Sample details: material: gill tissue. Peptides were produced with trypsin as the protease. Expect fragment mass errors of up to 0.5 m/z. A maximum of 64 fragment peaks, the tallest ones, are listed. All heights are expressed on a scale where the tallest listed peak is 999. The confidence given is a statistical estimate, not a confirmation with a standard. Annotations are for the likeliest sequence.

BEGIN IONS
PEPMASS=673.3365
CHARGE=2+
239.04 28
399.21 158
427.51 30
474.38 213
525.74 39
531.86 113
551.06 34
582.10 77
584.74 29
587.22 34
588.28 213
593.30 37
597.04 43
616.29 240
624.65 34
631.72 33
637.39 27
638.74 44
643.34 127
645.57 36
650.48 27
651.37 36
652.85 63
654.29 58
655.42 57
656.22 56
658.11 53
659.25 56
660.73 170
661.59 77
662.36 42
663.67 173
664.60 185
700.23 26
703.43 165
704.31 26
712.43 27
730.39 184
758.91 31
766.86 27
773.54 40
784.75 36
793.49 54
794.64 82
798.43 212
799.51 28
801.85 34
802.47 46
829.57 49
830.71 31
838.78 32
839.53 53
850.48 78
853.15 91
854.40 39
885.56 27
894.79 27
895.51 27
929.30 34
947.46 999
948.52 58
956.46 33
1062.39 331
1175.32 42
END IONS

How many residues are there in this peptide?
Its length is 12 residues.

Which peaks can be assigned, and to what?
| m/z | ion |
|---|---|
| 616.29 | y(5) |
| 703.43 | y(6) |
| 850.48 | y(7) |
| 947.46 | y(8) |
| 474.38 | y(8)^2 |
| 1062.39 | y(9) |
| 531.86 | y(9)^2 |
| 588.28 | y(10)^2 |
| 399.21 | b(4) |
| 643.34 | b(6) |
| 730.39 | b(7) |
| 956.46 | b(9) |
| 712.43 | b(7)-H2O |
| 664.60 | parent-H2O^2 |
| 704.31 | y(6)+i |
| 948.52 | y(8)+i |

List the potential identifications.
GLLDPFSPENEK (near certain, 99%)

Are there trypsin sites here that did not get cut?
No missed cleavages.

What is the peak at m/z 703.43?
The peak at m/z 703.43 is assigned to y(6), which represents the last 6 residues (SPENEK), charge 1+.

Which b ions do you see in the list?
b4, b6, b7 and b9.